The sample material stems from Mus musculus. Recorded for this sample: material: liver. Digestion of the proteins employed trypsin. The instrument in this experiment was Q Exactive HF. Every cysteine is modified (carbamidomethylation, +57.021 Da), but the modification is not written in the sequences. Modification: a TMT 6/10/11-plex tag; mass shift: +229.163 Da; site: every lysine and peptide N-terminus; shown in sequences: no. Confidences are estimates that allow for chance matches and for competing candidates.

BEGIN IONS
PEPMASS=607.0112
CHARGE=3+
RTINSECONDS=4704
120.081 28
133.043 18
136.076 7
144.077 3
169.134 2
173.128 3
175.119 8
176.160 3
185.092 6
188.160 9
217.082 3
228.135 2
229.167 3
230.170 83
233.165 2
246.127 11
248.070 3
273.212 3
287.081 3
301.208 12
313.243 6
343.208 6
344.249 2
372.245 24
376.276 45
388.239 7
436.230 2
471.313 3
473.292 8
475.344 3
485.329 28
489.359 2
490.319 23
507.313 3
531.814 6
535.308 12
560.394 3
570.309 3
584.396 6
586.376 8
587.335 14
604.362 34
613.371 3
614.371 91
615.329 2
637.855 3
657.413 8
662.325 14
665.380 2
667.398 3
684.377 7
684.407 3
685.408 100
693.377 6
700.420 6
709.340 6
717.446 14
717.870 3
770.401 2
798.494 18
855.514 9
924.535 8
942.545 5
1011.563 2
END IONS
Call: AALEALGSCLNNK
Estimated probability: 99%
PTMs: only the fixed ones
Error: +2.3 ppm
Share of listed intensity explained: 73%
Backbone bonds with an ion: 12 of 12
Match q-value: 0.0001
Protein match: Serine hydroxymethyltransferase, mitochondrial (Shmt2, Q9CZN7)
Protein positions: 83-95
Peak assignments:
133.043	imm. C(cam)
228.135	int(LN)
230.170	cleaved tag
248.070	int(SC)
273.212	a1
301.208	b1
344.249	a2
372.245	b2
376.276	y1
473.292	y2-NH3
485.329	b3
490.319	y2
586.376	a4
587.335	y3-NH3
604.362	y3
614.371	b4
657.413	a5
667.398	b5-H2O
685.408	b5
700.420	y4-NH3
717.446	y4
798.494	b6
855.514	b7
924.535	b8-H2O
942.545	b8